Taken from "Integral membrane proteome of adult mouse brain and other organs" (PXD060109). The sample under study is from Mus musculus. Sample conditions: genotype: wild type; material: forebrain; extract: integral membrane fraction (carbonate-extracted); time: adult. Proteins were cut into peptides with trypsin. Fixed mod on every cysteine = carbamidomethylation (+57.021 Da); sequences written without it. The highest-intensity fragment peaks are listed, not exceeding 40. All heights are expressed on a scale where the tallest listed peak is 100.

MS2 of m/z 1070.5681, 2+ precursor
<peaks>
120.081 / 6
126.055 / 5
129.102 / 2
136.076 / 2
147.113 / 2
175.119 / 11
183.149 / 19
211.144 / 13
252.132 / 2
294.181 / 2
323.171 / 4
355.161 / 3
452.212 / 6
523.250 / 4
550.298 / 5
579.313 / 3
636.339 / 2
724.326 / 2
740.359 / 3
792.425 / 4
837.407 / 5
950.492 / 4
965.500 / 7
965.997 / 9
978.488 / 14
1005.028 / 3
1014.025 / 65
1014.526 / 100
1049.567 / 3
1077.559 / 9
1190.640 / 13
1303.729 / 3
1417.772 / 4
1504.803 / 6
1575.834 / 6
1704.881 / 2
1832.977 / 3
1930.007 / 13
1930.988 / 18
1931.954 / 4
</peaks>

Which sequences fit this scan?
IPPGAEASNILVGELEFLDR
Confidence: near certain
Alternative assignments: none

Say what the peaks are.
120.081 → Imm-F
175.119 → y1
183.149 → a2
211.144 → b2
252.132 → internal PPG
323.171 → internal PPGA
355.161 → internal PGAE
452.212 → internal PPGAE
523.250 → internal PPGAEA
550.298 → y4
636.339 → b7
792.425 → y6
837.407 → b9
950.492 → b10
965.500 → y18++
965.997 → y18++ M+1
978.488 → y8
1005.028 → y19-H2O++
1014.025 → y19++
1014.526 → y19++ M+1
1077.559 → y9
1190.640 → y10
1303.729 → y11
1417.772 → y12
1504.803 → y13
1575.834 → y14
1704.881 → y15
1832.977 → b18-H2O
1930.007 → y18

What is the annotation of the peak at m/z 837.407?
m/z 837.407 corresponds to b9, i.e. the first 9 residues (IPPGAEASN), charge 1+.

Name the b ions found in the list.
b2, b7, b9 and b10.

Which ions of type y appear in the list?
y1, y4, y6, y8, y9, y10, y11, y12, y13, y14, y15, y18 and y19.

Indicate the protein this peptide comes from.
Sodium-driven chloride bicarbonate exchanger (Slc4a10, Q5DTL9), residues 325 to 344.